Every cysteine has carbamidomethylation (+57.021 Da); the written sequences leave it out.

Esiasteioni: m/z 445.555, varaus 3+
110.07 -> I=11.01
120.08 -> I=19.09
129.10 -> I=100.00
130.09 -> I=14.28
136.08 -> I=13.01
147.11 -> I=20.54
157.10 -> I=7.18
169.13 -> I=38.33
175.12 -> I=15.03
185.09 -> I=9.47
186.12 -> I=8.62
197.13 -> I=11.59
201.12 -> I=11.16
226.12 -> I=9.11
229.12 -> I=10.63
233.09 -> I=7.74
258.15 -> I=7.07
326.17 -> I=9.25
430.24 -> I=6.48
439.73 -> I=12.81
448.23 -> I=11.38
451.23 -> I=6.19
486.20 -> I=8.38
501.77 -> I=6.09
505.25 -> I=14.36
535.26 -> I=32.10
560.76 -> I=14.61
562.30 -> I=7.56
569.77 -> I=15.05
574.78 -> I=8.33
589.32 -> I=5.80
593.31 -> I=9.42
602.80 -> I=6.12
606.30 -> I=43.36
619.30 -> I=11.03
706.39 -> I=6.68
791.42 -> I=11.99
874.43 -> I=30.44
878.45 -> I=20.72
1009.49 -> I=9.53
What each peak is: y1 175.12, y3 448.23, y4 535.26, y5 606.30, y7 791.42, y8 878.45, y8(2+) 439.73, y9 1009.49, y9(2+) 505.25, y10(2+) 569.77, y11(2+) 619.30, b2 197.13, b3 326.17, y10-18(2+) 560.76, a2 169.13, int(GK) 186.12, int(VE-28) 201.12, int(VE) 229.12
Interpretation: PVEMSGKASWSR (0.99)
Theoretical neutral mass: 1333.6449 Da
Matched intensity: 49%
Bonds covered: 9 of 11
Measured neutral mass: 1333.643 Da
Order taken from the database: G6-K7, W10-S11

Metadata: Sample conditions: run type: standard. The fragmentation method was HCD. Origin: chemical peptide synthesis.